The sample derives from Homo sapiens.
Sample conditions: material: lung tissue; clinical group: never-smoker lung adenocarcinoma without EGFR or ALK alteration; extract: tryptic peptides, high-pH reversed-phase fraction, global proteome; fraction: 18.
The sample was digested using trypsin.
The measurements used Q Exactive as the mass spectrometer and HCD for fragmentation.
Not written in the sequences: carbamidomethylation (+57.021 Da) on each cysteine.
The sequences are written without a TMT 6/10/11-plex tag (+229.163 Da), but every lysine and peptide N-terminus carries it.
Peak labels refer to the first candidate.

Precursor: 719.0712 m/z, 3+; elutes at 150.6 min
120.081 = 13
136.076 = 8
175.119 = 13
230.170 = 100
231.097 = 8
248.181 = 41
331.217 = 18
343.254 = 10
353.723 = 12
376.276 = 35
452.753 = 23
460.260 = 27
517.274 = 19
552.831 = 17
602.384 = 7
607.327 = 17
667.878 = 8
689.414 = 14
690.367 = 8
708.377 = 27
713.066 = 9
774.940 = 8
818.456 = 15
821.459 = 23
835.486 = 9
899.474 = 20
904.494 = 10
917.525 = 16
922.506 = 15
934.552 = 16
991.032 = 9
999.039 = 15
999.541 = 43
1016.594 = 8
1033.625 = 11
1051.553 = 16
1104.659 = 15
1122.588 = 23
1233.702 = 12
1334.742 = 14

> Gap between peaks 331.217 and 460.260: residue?
Gap: 129.043 | Match: glutamate (E) | Residue mass: 129.043

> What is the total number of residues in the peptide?
Length: 15 residues.

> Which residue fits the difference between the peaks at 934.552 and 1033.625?
The step is 99.073; valine (V) has residue mass 99.068 and matches it.

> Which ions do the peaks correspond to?
376.276 = y1 +K, 353.723 = y4(2+) +SSR, 835.486 = y5 +E, 934.552 = y6 +V, 1033.625 = y7 +V, 1104.659 = y8 +A, 552.831 = y8(2+), 1233.702 = y9 +E, 1334.742 = y10 +T, 667.878 = y10(2+), 774.940 = y12(2+) +TL, 331.217 = b1 +T, 460.260 = b2 +E, 607.327 = b3 +F, 708.377 = b4 +T, 821.459 = b5 +L, 922.506 = b6 +T, 1051.553 = b7 +E, 1122.588 = b8 +A, 602.384 = y3-NH3, 689.414 = y4-NH3, 818.456 = y5-NH3, 917.525 = y6-NH3, 1016.594 = y7-NH3, 690.367 = b4-H2O, 904.494 = b6-H2O, 713.066 = precursor-H2O(3+), 231.097 = internal TE, 120.081 = immonium F, 230.170 = intact tag

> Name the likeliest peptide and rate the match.
1. TEFTLTEAVVESSRK (prob. 0.99)